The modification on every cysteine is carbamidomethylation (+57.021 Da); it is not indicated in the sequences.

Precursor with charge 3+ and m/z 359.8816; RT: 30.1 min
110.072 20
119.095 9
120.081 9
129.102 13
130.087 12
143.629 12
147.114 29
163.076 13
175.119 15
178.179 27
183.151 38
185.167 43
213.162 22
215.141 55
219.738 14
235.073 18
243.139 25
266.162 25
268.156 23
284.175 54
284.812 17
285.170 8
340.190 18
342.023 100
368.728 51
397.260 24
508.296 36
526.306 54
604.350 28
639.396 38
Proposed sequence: VLEPIEIHK (very high, 99%)
Formula: C50H84N12O14
Calculated mass: 1076.6230 Da
Error: -0.0 ppm
Matched intensity: 61%
Backbone bonds with an ion: 7 of 8
Observed mass: 1076.623 Da
Residues whose order the peaks leave open: V1-L2
Interpreted peaks: 110.072 immonium H, 129.102 y1-H2O, 130.087 y1-NH3, 147.114 y1, 185.167 a2, 213.162 b2, 215.141 int LE-CO, 243.139 int LE, 266.162 y2-H2O, 284.175 y2, 340.190 int LEP, 368.728 y6^2, 397.260 y3, 508.296 y4-H2O, 526.306 y4, 639.396 y5

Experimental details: The sample material stems from Drosophila melanogaster. Cleaved with trypsin. Spectra from Orbitrap Fusion Lumos.